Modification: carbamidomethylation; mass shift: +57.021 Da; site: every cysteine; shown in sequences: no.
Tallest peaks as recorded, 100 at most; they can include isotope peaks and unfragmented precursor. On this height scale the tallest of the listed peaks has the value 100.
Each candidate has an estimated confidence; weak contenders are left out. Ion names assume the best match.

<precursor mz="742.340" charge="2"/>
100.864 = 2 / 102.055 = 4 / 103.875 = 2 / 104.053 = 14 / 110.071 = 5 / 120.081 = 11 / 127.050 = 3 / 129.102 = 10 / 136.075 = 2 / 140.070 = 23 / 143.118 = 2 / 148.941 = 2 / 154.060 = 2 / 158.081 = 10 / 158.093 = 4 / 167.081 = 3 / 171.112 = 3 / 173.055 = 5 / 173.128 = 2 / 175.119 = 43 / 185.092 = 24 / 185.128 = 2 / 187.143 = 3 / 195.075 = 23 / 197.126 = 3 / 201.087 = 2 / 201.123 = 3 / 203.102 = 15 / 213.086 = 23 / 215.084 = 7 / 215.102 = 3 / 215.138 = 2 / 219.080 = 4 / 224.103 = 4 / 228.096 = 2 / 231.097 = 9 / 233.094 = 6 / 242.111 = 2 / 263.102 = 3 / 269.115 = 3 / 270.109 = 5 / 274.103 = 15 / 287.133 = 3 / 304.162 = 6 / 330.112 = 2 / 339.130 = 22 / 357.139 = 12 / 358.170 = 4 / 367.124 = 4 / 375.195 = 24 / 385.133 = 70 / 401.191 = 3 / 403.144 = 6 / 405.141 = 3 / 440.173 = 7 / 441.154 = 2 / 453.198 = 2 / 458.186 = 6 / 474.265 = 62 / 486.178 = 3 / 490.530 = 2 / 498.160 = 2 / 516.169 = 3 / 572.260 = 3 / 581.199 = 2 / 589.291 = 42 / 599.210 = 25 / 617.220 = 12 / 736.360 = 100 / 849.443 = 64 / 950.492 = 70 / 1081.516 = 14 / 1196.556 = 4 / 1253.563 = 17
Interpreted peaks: y1+ (175.119), y2+ (304.162), y3+ (375.195), y4+ (474.265), y5+ (589.291), y6+ (736.360), y7+ (849.443), y8+ (950.492), y10+ (1196.556), b2+ (231.097), b4+ (403.144), y1-NH3+ (158.093), y2-NH3+ (287.133), y3-NH3+ (358.170), y5-NH3+ (572.260), b2-H2O+ (213.086), b3-H2O+ (270.109), b4-H2O+ (385.133), b5-H2O+ (516.169), b6-H2O+ (617.220), a1+ (102.055), a2+ (203.102), internal VA-CO (143.118), internal VA (171.112), internal GD (173.055), internal TL-CO (187.143), internal TL-H2O (197.126), internal AE (201.087), internal MT-H2O (215.084), internal DV (215.102), internal TL (215.138), internal MT (233.094), internal FD (263.102), internal TGD (274.103), internal TGDM (405.141), Imm-M (104.053), Imm-F (120.081)
Proposed sequence: ETGDMTLFDVAER, almost certain
PTMs: none; Calculated mass: 1482.6661 Da; Backbone bonds with an ion: 11 of 12; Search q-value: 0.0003; Precursor neutral mass: 1482.665 Da; Order not shown by the fragments: E1-T2

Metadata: Proteins were proteolysed with trypsin. Recorded on Q Exactive. The peak lists were processed by MaxQuant, which moves fragments of known charge to their 1+ m/z.